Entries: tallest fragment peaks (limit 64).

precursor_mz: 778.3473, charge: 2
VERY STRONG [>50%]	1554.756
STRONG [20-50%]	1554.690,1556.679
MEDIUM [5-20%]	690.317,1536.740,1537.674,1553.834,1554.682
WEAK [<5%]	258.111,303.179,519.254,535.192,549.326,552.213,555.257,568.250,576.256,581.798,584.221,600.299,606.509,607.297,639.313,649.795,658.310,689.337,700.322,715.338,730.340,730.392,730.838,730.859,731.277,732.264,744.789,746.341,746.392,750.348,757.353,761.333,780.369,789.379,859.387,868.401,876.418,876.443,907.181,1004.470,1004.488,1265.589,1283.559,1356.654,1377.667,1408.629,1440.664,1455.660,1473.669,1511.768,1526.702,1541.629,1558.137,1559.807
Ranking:
- QEFM[Oxidation]QSVGNTDQR (0.90)
PTMs: oxidation on M4
Calculated mass: 1554.6733 Da
Error: +4.4 ppm
Intensity explained: 11%
Bond coverage: 8 of 12
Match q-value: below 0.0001
Organism: Chryseobacterium nematophagum
Peak assignments: 258.11 b2; 303.18 y2; 519.25 y4; 535.19 b4-NH3; 552.21 b4; 576.26 y10++; 649.80 y11++; 690.32 y6; 746.34 prec-CH4SO++; 789.38 y7; 859.39 y8-NH3; 876.42 y8; 1004.47 y9

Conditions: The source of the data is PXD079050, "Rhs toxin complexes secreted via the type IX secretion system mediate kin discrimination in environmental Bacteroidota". The biological material was derived from Chryseobacterium nematophagum. Sample conditions: material: culture supernatant (secreted proteins); time: overnight culture; extract: TCA precipitation. Proteolysis: trypsin. Measurements were performed with timsTOF HT as the instrument.